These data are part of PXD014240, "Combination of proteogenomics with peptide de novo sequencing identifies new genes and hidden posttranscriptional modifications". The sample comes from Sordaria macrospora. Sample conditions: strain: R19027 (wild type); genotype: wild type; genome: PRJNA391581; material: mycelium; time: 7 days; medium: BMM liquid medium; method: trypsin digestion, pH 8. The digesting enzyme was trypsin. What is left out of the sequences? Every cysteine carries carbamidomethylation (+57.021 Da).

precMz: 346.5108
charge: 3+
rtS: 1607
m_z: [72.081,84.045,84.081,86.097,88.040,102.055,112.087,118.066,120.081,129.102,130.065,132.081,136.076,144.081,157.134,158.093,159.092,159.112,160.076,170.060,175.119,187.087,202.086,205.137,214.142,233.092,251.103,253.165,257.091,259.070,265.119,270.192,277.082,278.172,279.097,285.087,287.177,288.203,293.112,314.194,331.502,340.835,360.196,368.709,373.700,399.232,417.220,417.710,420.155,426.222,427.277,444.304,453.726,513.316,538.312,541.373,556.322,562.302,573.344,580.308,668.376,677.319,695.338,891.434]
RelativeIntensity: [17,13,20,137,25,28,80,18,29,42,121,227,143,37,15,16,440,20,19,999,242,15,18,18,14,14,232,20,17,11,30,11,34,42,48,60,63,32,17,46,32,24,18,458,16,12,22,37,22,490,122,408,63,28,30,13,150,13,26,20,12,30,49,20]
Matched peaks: [(84.045, "imm E-H2O"), (86.097, "imm L/I"), (88.040, "imm D"), (102.055, "imm E"), (112.087, "imm R-NH3"), (136.076, "imm Y"), (158.093, "y1-NH3"), (159.092, "imm W"), (175.119, "y1"), (214.142, "y3-NH3++"), (251.103, "int DY-CO"), (265.119, "int YE-CO"), (270.192, "int LR"), (278.172, "y4-H2O++"), (279.097, "int DY"), (287.177, "y4++"), (293.112, "int YE"), (314.194, "y2-NH3"), (340.835, "prec-NH3+++"), (360.196, "y5-NH3++"), (368.709, "y5++"), (399.232, "int ELR"), (417.220, "y6-H2O++"), (417.710, "y6-NH3++"), (426.222, "y6++"), (427.277, "y3-NH3"), (444.304, "y3"), (556.322, "y4-NH3"), (562.302, "int YELR"), (573.344, "y4")]
Peptide candidates:
1. WDYELRR	confident
Chemical formula: C47H68N14O13; Explained intensity: 61%; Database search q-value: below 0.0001; Protein's organism: Sordaria macrospora